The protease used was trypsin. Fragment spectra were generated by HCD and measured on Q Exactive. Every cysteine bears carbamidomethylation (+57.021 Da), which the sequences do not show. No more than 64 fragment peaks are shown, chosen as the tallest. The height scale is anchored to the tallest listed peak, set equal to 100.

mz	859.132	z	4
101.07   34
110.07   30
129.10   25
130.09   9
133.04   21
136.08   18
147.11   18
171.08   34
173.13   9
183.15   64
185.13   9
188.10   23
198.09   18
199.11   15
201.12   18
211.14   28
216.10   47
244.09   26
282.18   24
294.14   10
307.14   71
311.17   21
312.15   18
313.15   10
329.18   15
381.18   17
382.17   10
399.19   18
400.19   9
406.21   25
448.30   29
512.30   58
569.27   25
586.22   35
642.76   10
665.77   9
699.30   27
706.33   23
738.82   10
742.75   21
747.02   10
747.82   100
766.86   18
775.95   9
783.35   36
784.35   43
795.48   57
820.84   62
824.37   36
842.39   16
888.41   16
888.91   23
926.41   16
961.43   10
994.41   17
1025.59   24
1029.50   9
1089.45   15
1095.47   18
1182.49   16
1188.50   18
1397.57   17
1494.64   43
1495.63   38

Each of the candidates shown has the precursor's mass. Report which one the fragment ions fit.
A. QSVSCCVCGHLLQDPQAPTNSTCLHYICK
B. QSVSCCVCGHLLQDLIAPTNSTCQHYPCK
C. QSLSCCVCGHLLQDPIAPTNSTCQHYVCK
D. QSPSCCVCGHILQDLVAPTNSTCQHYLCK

C fits best. For the b and y ions, the match counts are 3 for A, 3 for B, 16 for C and 5 for D.

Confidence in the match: 99%
Ion assignments: a_1+ at 101.07; Imm-H at 110.07; y_1-H2O+ at 129.10; y_1-NH3+ at 130.09; Imm-C(cam) at 133.04; Imm-Y at 136.08; y_1+ at 147.11; internal SL-CO at 173.13; internal PI-CO at 183.15; internal IA at 185.13; a_2+ at 188.10; b_2-H2O+ at 198.09; internal PT at 199.11; internal SL at 201.12; internal PI at 211.14; b_2+ at 216.10; internal QD at 244.09; internal PIA at 282.18; y_2+ at 307.14; b_3-H2O+ at 311.17; b_3-NH3+ at 312.15; internal PTN at 313.15; b_3+ at 329.18; b_4-NH3+ at 399.19; y_3+ at 406.21; y_4+ at 569.27; b_10-H2O++ at 586.22; b_11-H2O++ at 642.76; y_11++ at 699.30; y_5+ at 706.33; y_12-H2O++ at 738.82; y_12++ at 747.82; y_13++ at 783.35; b_14-H2O++ at 820.84; y_15++ at 888.41; y_15++ M+1 at 888.91; b_16-NH3++ at 926.41; b_17-H2O++ at 961.43; y_7+ at 994.41; y_8+ at 1095.47; y_9+ at 1182.49; y_11+ at 1397.57; y_12+ at 1494.64